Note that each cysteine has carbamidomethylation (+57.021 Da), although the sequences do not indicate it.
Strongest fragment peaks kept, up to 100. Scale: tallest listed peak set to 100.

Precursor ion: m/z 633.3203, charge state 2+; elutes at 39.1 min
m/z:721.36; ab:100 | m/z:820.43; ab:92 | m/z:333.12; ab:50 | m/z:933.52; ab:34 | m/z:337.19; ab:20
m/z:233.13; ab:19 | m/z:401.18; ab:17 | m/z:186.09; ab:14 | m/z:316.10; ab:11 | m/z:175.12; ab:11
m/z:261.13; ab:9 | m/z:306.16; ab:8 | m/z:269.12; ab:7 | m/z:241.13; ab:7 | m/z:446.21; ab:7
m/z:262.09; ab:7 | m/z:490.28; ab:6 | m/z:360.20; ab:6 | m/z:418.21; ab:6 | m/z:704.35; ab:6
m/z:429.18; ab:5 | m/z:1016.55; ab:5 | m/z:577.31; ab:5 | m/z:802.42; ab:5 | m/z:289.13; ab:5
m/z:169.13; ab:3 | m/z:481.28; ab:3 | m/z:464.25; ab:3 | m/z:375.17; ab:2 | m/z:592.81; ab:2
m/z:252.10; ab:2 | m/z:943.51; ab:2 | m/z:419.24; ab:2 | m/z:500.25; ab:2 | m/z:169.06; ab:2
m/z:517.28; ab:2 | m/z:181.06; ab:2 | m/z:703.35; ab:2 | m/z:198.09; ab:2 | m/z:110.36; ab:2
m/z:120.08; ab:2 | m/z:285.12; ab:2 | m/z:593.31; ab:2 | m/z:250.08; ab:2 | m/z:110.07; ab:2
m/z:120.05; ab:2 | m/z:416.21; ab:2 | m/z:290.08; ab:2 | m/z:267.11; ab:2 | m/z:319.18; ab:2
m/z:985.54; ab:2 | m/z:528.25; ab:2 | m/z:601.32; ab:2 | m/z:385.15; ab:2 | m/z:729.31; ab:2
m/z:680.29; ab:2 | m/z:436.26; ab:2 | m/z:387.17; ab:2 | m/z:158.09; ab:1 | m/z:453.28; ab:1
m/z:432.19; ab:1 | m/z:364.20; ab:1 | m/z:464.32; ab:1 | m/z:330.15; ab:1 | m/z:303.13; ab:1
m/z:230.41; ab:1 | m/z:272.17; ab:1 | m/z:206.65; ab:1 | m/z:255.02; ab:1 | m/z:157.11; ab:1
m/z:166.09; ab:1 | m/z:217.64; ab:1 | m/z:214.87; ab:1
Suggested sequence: ANM(ox)IVSGSAIMR
Conf.: 0.99
Elemental formula: C51H92N16O17S2
Monoisotopic mass: 1264.6268 Da
Mass error: -0.6 ppm
Matched intensity: 79%
Source protein: Ribulose-phosphate 3-epimerase (RPE, Q96AT9)
Measured neutral mass: 1264.626 Da
Explained peaks:
y1-H2O+: 157.11
a2+: 158.09
b2-NH3+: 169.06
y1+: 175.12
b2+: 186.09
int. M(ox)I-CO: 233.13
int. M(ox)I: 261.13
int. NM(ox): 262.09
b3-CH4SO+: 269.12
y2-NH3+: 289.13
int. SGSA: 303.13
y2+: 306.16
b3-NH3+: 316.10
b3+: 333.12
int. M(ox)IV: 360.20
int. NM(ox)I: 375.17
a4+: 418.21
y3+: 419.24
b4-NH3+: 429.18
b4+: 446.21
b5-CH4SO+: 481.28
y4+: 490.28
b5-NH3+: 528.25
y5+: 577.31
p-CH4SO++: 601.32
y7-H2O+: 703.35
y7+: 721.36
y8-H2O+: 802.42
y8+: 820.43
y9+: 933.52
y10-CH4SO+: 1016.55

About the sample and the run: Source species: Homo sapiens. Spectra were acquired by HCD fragmentation.